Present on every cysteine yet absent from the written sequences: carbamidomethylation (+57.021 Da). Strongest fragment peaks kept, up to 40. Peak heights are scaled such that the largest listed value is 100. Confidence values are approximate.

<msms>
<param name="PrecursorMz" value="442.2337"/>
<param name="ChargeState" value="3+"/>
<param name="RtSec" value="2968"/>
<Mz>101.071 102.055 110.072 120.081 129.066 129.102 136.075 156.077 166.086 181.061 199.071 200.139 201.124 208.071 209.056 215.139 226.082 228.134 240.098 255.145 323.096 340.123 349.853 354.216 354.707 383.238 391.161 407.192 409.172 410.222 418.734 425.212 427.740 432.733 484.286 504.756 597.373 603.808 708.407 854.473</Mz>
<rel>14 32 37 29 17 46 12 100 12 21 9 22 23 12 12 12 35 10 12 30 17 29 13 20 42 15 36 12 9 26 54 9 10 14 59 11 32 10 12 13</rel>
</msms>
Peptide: ENNLEQLTKVH (very strong)
Modified residues: none; Explained intensity: 62%; Backbone bonds with an ion: 6 of 10; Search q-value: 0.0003; Precursor neutral mass: 1323.679 Da; Specificity: one end was not made by the enzyme; Order not fixed by the main ion series: E1-L4, E5-Q6
Annotation:
m/z 101.071: imm. Q
m/z 102.055: a(1)
m/z 110.072: imm. H
m/z 156.077: y(1)
m/z 200.139: int. NL-CO
m/z 215.139: int. LT
m/z 226.082: b(2)-H2O
m/z 228.134: int. NL
m/z 255.145: y(2)
m/z 340.123: b(3)-H2O
m/z 354.216: y(6)-H2O(2+)
m/z 354.707: y(6)-NH3(2+)
m/z 383.238: y(3)
m/z 418.734: y(7)-H2O(2+)
m/z 427.740: y(7)(2+)
m/z 484.286: y(4)
m/z 597.373: y(5)
m/z 708.407: y(6)-NH3
m/z 854.473: y(7)

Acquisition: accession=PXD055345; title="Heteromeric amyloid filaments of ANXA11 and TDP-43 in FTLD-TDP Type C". Sample origin: Homo sapiens. Sample conditions: material: prefrontal cortex, sarkosyl-insoluble filament extract; clinical group: FTLD-TDP type C; extract: sarkosyl-insoluble, chymotrypsin digest; fraction: 2. The proteins were cleaved with chymotrypsin. Fragmentation: HCD; instrument: Q Exactive Plus.